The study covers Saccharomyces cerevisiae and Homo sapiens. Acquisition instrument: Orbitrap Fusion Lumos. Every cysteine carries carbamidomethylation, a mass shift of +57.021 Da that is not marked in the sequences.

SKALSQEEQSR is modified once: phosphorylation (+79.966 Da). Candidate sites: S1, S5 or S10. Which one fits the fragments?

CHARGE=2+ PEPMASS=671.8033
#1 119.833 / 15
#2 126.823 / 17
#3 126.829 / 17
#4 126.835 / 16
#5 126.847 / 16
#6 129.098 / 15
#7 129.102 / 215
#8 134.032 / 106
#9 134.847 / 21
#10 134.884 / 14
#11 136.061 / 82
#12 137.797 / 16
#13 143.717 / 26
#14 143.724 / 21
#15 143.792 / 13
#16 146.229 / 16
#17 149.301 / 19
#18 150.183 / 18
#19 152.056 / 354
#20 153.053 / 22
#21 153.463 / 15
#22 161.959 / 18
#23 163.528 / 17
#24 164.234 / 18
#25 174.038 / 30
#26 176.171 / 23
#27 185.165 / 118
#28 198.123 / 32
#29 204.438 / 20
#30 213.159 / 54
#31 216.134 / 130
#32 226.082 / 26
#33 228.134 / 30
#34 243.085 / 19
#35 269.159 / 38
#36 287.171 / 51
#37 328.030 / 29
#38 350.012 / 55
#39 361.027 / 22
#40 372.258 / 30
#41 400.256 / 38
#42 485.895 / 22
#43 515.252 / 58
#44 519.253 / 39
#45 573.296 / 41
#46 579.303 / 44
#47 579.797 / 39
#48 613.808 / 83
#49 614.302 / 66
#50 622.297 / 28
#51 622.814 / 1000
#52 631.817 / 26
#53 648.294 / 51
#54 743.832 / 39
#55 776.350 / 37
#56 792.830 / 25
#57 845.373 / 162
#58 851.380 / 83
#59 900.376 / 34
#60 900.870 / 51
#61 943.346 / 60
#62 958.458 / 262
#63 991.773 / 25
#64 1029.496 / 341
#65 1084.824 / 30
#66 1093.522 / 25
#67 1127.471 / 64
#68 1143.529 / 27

ion(s): b2 at 216.134, y7 at 943.346 and y9 at 1127.471 | fits: S5 | does not fit: S1. Take y4 at 519.253, y5 at 648.294 and y6 at 776.350: this evidence fits S5 and not S10. The modification sits at S5, so the peptide is SKALS[+79.9663]QEEQSR.

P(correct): 0.99
Labelled peaks:
* 519.253 = y4
* 648.294 = y5
* 776.350 = y6
* 943.346 = y7
* 1127.471 = y9
* 216.134 = b2
* 287.171 = b3
* 400.256 = b4
* 845.373 = y7-H3PO4
* 958.458 = y8-H3PO4
* 1029.496 = y9-H3PO4
* 515.252 = y9-H3PO4^2+
* 579.303 = y10-H3PO4^2+
* 198.123 = b2-H2O
* 269.159 = b3-H2O
* 372.258 = a4
* 622.814 = parent-H3PO4^2+
* 579.797 = y10-H3PO4^2+ isotope